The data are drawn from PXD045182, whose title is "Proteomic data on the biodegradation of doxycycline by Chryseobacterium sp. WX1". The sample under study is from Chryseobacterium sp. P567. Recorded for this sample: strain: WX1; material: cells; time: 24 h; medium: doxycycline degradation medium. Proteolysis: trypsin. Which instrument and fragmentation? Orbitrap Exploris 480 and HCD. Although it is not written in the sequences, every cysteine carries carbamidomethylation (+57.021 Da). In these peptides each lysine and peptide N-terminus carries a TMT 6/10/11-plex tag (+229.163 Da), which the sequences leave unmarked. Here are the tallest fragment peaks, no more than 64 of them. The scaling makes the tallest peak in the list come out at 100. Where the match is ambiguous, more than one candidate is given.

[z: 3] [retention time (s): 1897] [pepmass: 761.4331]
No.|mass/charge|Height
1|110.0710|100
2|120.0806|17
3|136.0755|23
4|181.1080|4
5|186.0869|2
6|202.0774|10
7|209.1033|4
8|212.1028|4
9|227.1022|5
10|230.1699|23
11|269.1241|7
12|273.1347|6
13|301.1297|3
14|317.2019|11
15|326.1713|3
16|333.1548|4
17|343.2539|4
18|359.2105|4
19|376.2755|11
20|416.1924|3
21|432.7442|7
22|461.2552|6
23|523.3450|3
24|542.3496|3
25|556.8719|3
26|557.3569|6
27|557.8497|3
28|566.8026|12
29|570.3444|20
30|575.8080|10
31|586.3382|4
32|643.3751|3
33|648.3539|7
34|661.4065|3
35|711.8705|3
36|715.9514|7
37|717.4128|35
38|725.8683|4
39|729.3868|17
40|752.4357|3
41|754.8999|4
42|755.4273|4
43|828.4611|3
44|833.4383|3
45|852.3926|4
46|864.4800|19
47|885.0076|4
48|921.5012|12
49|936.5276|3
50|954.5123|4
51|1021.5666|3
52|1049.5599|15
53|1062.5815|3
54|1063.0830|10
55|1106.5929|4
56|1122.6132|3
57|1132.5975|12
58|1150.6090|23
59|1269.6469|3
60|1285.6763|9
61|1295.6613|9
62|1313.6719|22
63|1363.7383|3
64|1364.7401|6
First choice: SYQEDGKLELAVDK (confidence 60%)
Assigned peaks:
136.0755 imm Y
230.1699 whole tag
376.2755 y1
317.2019 b1
715.9514 y9^2
852.3926 b5
754.8999 b9^2
755.4273 p-H2O^3
661.4065 y4